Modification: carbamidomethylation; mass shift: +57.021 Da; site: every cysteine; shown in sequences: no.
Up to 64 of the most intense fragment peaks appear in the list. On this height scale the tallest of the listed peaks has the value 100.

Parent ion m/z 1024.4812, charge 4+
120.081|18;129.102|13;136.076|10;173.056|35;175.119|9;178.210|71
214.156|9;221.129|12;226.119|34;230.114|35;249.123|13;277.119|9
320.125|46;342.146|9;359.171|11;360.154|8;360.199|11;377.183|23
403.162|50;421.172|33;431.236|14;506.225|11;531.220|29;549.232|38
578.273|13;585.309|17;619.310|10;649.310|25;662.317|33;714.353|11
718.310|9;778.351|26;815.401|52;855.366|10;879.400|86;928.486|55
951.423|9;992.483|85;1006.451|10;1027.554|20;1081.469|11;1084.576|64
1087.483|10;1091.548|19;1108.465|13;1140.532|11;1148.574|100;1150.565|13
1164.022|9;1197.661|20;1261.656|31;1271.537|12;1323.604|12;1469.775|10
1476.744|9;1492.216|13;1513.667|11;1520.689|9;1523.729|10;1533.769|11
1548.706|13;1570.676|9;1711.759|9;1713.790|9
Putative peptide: not identified
Measured neutral mass: 4093.896 Da

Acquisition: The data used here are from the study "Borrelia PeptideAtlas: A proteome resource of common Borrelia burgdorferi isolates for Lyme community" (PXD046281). This one is from Borreliella burgdorferi. The sample: run type: fraction series; strain: B31-5A4; extract: total proteome, high pH reversed-phase fractionation; fraction: fraction 8.